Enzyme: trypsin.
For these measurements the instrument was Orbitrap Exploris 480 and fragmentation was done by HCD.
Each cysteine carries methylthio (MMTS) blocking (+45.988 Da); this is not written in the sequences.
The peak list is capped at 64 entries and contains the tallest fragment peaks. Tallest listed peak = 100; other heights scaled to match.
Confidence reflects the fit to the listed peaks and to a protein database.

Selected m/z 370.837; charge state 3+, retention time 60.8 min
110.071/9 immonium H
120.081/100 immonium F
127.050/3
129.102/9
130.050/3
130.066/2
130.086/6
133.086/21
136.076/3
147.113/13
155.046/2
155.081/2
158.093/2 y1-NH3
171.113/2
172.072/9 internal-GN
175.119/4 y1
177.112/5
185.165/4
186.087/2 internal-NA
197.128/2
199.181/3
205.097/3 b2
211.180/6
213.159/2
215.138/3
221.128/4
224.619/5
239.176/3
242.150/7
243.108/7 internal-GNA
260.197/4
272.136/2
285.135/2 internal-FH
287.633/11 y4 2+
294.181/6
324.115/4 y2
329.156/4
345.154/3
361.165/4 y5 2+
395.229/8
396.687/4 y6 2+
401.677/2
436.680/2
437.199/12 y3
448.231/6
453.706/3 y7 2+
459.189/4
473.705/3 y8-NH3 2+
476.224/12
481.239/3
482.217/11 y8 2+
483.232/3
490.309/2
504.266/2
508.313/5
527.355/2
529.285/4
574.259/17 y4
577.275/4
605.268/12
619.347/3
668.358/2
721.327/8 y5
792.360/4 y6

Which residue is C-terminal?
Arginine [R].

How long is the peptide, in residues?
Length: 9 residues.

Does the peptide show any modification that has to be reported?
No, none to report.

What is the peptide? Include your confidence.
FGNAFHLCR
Estimated probability: 0.99
Further peaks fit a co-eluting peptide: DRGFELTFK [z=3] - 147.113 [y1], 272.136 [b2], 294.181 [y2], 329.156 [b3], 395.229 [y3], 476.224 [b4], 508.313 [y4], 605.268 [b5]